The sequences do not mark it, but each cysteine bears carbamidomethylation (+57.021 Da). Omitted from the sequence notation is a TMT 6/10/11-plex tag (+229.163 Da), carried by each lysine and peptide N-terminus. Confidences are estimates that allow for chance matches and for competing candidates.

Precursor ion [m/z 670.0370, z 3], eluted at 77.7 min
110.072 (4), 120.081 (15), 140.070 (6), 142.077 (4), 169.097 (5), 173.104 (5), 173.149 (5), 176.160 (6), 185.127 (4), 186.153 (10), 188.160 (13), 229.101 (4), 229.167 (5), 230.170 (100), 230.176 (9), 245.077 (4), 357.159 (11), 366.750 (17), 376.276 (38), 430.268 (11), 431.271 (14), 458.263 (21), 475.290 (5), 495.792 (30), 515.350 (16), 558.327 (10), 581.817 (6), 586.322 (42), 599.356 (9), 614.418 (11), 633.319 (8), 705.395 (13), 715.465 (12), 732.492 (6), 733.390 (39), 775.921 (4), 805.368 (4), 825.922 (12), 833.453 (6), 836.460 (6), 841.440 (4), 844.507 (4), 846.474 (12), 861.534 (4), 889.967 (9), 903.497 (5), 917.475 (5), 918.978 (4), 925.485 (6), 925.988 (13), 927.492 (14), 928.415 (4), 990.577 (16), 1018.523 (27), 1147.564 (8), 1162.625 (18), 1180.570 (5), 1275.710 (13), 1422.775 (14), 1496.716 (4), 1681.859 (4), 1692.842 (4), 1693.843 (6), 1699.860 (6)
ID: PMQFLGDEETVRK
Chance of being right: 0.99
Modifications: only the fixed ones; Calculated monoisotopic mass: 2007.0865 Da; Mass error: +1.3 ppm; Backbone bonds with an ion: 10 of 12; Residues whose order the peaks leave open: T10-R12
Explained peaks:
120.081 imm. F
230.170 cleaved tag
245.077 int DE
366.750 y4++
376.276 y1
430.268 a2
431.271 y5++
458.263 b2
495.792 y6++
515.350 y2-NH3
558.327 a3
581.817 y8++
586.322 b3
614.418 y3-NH3
705.395 a4
715.465 y4-NH3
732.492 y4
733.390 b4
775.921 y11++
841.440 y12++
844.507 y5-NH3
846.474 b5
861.534 y5
903.497 b6
990.577 y6
1018.523 b7
1147.564 b8
1162.625 y8
1275.710 y9
1422.775 y10

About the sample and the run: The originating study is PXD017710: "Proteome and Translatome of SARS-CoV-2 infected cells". The sample material stems from Homo sapiens. Digestion enzyme: trypsin. The mass spectrometer used was Q Exactive HF, with HCD as the fragmentation method.